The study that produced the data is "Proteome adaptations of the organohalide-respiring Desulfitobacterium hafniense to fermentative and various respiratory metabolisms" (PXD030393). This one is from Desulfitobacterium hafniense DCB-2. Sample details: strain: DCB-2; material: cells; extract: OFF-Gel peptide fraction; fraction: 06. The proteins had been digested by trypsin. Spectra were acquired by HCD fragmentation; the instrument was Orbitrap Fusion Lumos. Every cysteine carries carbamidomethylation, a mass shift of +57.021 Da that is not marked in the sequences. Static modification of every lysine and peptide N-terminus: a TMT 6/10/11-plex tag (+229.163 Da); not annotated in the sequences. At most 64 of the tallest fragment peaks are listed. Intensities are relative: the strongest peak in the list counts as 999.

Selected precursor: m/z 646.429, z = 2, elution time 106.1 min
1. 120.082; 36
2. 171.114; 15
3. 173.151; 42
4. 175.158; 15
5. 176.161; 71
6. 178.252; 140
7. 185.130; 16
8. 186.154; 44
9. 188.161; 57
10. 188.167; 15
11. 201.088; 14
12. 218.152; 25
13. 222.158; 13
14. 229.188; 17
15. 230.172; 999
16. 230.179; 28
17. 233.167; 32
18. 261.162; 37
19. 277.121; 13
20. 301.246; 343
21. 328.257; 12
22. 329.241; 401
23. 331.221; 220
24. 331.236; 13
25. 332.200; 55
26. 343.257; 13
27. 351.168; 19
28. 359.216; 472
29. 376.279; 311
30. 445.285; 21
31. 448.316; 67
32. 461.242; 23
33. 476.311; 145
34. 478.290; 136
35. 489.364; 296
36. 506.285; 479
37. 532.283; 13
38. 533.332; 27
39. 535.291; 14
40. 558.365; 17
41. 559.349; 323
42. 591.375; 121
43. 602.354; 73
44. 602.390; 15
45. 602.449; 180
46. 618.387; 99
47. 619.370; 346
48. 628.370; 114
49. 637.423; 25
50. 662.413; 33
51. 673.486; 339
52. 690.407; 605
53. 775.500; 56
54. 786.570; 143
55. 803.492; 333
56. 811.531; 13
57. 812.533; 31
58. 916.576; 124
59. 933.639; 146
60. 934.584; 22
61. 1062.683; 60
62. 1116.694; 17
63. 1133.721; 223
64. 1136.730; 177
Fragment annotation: y1 (376.279); y2 (489.364); y3 (602.449); y4 (673.486); y5 (786.570); y6 (933.639); b1 (359.216); b2 (506.285); b3 (619.370); b4 (690.407); b5 (803.492); b6 (916.576); a1 (331.221); a2 (478.290); a3 (591.375); a4 (662.413); a5 (775.500); precursor-H2O^2 (637.423); int. IA (185.130); int. FI-CO (233.167); int. FI (261.162); int. FIA (332.200); int. FIAI (445.285); immonium F (120.082); intact tag (230.172)
Match: EFIAILK
Confidence: about even, 50%
Other contenders: EFIALLK - about even, 50%